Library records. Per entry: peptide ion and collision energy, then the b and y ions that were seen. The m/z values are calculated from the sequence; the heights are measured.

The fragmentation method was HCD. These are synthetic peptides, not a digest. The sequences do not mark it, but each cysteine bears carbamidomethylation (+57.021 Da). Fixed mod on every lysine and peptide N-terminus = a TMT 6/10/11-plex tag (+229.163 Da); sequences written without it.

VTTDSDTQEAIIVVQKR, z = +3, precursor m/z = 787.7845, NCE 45
	mz 175.119 intens 420 [y1]
	mz 329.239 intens 480 [b1]
	mz 380.256 intens 20 [y4++]
	mz 429.790 intens 30 [y5++]
	mz 430.286 intens 280 [b2]
	mz 486.332 intens 100 [y6++]
	mz 531.334 intens 170 [b3]
	mz 532.377 intens 60 [y2]
	mz 542.874 intens 20 [y7++]
	mz 578.392 intens 40 [y8++]
	mz 646.361 intens 820 [b4]
	mz 660.435 intens 100 [y3]
	mz 733.393 intens 240 [b5]
	mz 757.467 intens 20 [y11++]
	mz 759.504 intens 150 [y4]
	mz 848.420 intens 1000 [b6]
	mz 858.572 intens 270 [y5]
	mz 949.468 intens 240 [b7]
	mz 971.656 intens 300 [y6]
	mz 1077.526 intens 130 [b8]
	mz 1084.740 intens 140 [y7]
	mz 1155.777 intens 180 [y8]
	mz 1206.569 intens 150 [b9]
	mz 1277.606 intens 100 [b10]
	mz 1284.820 intens 90 [y9]
	mz 1390.690 intens 20 [b11]
	mz 1412.879 intens 20 [y10]
	mz 1513.926 intens 20 [y11]

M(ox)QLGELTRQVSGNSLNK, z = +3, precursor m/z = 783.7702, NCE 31
	mz 773.449 intens 1000 [y12++]
	mz 866.481 intens 500 [y14++]
	mz 948.531 intens 500 [y7]
	mz 987.052 intens 1000 [y16++]

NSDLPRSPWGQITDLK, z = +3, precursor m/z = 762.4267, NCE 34
	mz 344.213 intens 135 [b1]
	mz 376.276 intens 371 [y1]
	mz 431.245 intens 45 [b2]
	mz 456.759 intens 191 [b6++]
	mz 489.360 intens 820 [y2]
	mz 500.275 intens 146 [b7++]
	mz 546.272 intens 1000 [b3]
	mz 604.387 intens 157 [y3]
	mz 641.841 intens 22 [b9++]
	mz 643.869 intens 56 [y9++]
	mz 659.356 intens 292 [b4]
	mz 670.351 intens 67 [b10++]
	mz 687.385 intens 34 [y10++]
	mz 705.434 intens 348 [y4]
	mz 734.381 intens 281 [b11++]
	mz 765.435 intens 34 [y11++]
	mz 790.923 intens 79 [b12++]
	mz 813.962 intens 146 [y12++]
	mz 818.518 intens 101 [y5]
	mz 841.447 intens 79 [b13++]
	mz 870.504 intens 854 [y13++]
	mz 898.960 intens 708 [b14++]
	mz 928.017 intens 45 [y14++]
	mz 955.502 intens 67 [b15++]
	mz 971.533 intens 101 [y15++]
	mz 1003.599 intens 101 [y7]
	mz 1286.731 intens 56 [y9]

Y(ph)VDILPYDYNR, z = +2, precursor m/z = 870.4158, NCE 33
	mz 175.119 intens 320 [y1]
	mz 289.162 intens 70 [y2]
	mz 452.225 intens 1000 [y3]
	mz 473.200 intens 300 [b1]
	mz 567.252 intens 90 [y4]
	mz 572.268 intens 110 [b2]
	mz 687.295 intens 790 [b3]
	mz 730.315 intens 30 [y5]
	mz 800.379 intens 430 [b4]
	mz 827.368 intens 580 [y6]
	mz 913.463 intens 690 [b5]
	mz 940.452 intens 160 [y7]
	mz 1010.516 intens 20 [b6]
	mz 1053.536 intens 270 [y8]
	mz 1168.563 intens 70 [y9]
	mz 1173.579 intens 30 [b7]
	mz 1267.632 intens 70 [y10]
	mz 1288.606 intens 150 [b8]
	mz 1565.713 intens 40 [b10]

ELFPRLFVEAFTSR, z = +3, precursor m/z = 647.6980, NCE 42
	mz 175.119 intens 750 [y1]
	mz 262.151 intens 130 [y2]
	mz 359.213 intens 550 [b1]
	mz 436.763 intens 370 [b5++]
	mz 472.297 intens 550 [b2]
	mz 535.287 intens 110 [y9++]
	mz 581.304 intens 460 [y5]
	mz 616.374 intens 120 [b8++]
	mz 619.365 intens 1000 [b3]
	mz 661.864 intens 210 [y11++]
	mz 680.895 intens 710 [b9++]
	mz 710.347 intens 650 [y6]
	mz 716.418 intens 450 [b4]
	mz 789.948 intens 220 [b11++]
	mz 791.941 intens 300 [y13++]
	mz 809.415 intens 380 [y7]
	mz 883.988 intens 170 [b13++]
	mz 956.484 intens 410 [y8]
	mz 1069.568 intens 170 [y9]